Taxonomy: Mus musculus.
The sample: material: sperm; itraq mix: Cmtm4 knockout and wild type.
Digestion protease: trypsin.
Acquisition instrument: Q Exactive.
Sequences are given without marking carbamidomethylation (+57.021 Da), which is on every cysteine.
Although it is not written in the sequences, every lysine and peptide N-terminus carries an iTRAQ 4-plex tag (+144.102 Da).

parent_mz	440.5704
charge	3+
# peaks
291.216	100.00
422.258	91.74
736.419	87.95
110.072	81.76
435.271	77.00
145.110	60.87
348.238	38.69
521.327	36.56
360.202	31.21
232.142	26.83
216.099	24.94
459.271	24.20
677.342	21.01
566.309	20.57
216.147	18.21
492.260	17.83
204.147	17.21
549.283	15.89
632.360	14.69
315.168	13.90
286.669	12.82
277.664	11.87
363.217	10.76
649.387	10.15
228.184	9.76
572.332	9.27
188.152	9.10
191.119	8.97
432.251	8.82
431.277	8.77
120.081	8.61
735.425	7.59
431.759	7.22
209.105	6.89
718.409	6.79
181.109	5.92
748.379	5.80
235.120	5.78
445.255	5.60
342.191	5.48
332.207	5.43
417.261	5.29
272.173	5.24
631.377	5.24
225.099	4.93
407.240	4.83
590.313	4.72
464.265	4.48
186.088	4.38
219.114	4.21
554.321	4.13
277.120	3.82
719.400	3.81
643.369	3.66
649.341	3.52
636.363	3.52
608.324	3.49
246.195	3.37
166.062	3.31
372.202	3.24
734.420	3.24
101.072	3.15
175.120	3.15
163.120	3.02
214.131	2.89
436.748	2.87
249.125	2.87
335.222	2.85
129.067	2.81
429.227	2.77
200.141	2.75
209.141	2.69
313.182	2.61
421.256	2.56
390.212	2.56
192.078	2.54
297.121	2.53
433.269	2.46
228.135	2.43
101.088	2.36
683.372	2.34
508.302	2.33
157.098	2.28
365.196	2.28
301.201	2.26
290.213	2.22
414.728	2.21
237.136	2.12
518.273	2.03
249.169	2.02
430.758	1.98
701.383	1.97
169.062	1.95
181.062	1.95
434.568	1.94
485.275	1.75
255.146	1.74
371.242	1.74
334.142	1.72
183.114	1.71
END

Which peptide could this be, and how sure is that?
AFEGQAHSGK (very strong)

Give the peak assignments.
Q immonium at 101.07, H immonium at 110.07, F immonium at 120.08, tag ion at 145.11, a1 at 188.15, b1 at 216.15, y4-H2O++ at 277.66, y4++ at 286.67, y1 at 291.22, y5-H2O++ at 313.18, int. FEG at 334.14, a2 at 335.22, y2 at 348.24, b2 at 363.22, y7++ at 414.73, y3-H2O at 417.26, prec-H2O+++ at 434.57, y3 at 435.27, a3 at 464.27, b3 at 492.26, b4 at 549.28, y4-H2O at 554.32, y4 at 572.33, y5 at 643.37, b5 at 677.34, b6 at 748.38

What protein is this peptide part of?
Solute carrier family 2, facilitated glucose transporter member 3 (Slc2a3, P32037), residues 464 to 473.